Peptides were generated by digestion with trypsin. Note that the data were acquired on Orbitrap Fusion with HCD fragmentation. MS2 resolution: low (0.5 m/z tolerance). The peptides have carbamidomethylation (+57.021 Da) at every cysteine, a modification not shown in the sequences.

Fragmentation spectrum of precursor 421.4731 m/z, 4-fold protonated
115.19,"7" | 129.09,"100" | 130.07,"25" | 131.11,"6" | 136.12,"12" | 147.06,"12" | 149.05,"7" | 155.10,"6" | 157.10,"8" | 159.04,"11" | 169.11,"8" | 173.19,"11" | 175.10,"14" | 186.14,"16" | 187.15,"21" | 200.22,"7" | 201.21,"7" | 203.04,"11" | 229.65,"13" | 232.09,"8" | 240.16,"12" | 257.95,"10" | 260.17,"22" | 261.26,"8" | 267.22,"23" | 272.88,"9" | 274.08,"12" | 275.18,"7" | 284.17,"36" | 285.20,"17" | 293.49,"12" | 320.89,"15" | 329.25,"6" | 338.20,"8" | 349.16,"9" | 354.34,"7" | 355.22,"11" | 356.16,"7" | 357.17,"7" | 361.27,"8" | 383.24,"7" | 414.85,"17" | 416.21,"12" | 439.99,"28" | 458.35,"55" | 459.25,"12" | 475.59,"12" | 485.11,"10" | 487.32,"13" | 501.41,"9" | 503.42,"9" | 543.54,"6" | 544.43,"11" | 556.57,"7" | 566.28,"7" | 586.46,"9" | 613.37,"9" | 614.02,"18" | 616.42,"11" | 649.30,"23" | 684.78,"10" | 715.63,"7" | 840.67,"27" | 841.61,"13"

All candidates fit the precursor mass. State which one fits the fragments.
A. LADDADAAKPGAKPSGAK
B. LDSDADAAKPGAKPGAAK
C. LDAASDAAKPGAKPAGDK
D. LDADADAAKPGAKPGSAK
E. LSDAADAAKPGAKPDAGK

Answer: E
In terms of matched b and y ions, the counts are 10 for A, 6 for B, 9 for C, 9 for D and 12 for E.

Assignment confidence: very strong, 99%
Peak assignments: y1 at 147.06 | y5 at 487.32 | y9 at 840.67 | y10²⁺ at 485.11 | y13²⁺ at 613.37 | y14²⁺ at 649.30 | y15²⁺ at 684.78 | b2 at 201.21 | b5 at 458.35 | y1-H2O at 129.09 | y2-NH3 at 187.15 | a2 at 173.19 | b5 M+1 at 459.25 | y9 M+1 at 841.61